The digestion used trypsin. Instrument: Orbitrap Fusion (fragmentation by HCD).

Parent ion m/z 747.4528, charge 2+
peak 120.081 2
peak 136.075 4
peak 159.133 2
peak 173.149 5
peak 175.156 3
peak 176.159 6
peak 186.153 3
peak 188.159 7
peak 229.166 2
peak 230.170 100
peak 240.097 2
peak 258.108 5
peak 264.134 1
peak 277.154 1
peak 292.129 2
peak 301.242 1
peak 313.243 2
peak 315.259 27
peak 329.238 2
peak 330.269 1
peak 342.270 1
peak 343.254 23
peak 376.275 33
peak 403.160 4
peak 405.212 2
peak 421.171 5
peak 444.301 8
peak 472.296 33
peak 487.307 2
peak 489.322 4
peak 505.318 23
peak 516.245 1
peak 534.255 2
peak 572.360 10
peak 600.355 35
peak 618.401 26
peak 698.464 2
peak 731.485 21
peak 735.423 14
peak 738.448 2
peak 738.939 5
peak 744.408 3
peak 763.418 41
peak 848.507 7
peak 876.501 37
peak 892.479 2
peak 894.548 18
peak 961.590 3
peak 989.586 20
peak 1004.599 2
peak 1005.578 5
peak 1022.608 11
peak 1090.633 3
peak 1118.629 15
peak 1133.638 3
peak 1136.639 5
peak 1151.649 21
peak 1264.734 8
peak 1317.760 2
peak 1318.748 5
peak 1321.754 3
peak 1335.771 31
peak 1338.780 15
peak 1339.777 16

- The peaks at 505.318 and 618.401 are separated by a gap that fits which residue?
  The spacing comes out at 113.083. That corresponds to leucine or isoleucine (L/I), residue mass 113.084.

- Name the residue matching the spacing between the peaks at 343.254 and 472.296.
  Gap: 129.042 | Match: glutamate (E) | Residue mass: 129.043

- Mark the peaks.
    136.075 imm Y
  230.170 tag ion
  240.097 internal EQ-H2O
  258.108 internal EQ
  264.134 internal QY-CO
  277.154 internal YL
  292.129 internal QY
  315.259 a(1)
  343.254 b(1)
  376.275 y(1)
  403.160 internal EQY-H2O
  405.212 internal QYL
  421.171 internal EQY
  444.301 a(2)
  472.296 b(2)
  487.307 y(2)-H2O
  505.318 y(2)
  534.255 internal EQYL
  572.360 a(3)
  600.355 b(3)
  618.401 y(3)
  731.485 y(4)
  735.423 a(4)
  738.448 prec-H2O^2
  738.939 prec-NH3^2
  763.418 b(4)
  848.507 a(5)
  876.501 b(5)
  894.548 y(5)
  961.590 a(6)
  989.586 b(6)
  1004.599 y(6)-H2O
  1005.578 y(6)-NH3
  1022.608 y(6)
  1090.633 a(7)
  1118.629 b(7)
  1133.638 y(7)-H2O
  1151.649 y(7)

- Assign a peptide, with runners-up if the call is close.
  [TMT6plex]-IEQYLLEK[TMT6plex] (0.99)

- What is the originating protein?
  Myosin-VIIa (ck, Q9V3Z6), residues 230 to 237.

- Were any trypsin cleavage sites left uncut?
  Zero.

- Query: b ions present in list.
  b1, b2, b3, b4, b5, b6 and b7.